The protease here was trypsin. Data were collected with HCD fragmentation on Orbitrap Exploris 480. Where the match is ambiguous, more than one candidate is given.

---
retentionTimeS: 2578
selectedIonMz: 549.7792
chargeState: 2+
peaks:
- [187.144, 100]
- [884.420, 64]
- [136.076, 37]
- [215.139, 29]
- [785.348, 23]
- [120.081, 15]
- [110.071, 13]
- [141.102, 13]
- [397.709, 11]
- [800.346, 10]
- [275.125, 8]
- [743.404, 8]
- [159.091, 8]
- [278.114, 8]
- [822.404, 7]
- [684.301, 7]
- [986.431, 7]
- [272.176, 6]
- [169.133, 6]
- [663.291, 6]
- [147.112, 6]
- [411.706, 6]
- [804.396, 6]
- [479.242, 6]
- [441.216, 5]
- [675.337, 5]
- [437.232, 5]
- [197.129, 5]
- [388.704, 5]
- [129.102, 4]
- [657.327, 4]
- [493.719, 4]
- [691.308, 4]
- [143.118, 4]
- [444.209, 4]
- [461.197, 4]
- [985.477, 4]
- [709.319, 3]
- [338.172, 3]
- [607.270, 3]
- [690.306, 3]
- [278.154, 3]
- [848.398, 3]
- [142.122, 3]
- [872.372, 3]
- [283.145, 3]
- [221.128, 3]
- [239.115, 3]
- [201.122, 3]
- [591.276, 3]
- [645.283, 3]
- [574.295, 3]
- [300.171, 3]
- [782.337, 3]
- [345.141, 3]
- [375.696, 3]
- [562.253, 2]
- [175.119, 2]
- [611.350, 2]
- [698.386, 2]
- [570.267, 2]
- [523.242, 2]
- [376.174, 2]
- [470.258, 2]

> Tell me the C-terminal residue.
K, lysine.

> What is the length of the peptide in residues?
9 residues in total.

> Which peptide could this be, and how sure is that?
TIVTNEYMK (0.99)

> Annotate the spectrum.
y1-18 129.102
imm Y 136.076
y1 147.112
a2 187.144
b2-18 197.129
internal VT 201.122
b2 215.139
y2 278.154
internal TNE 345.141
y3 441.216
internal VTNE 444.209
y5 684.301
y6 785.348
y7 884.420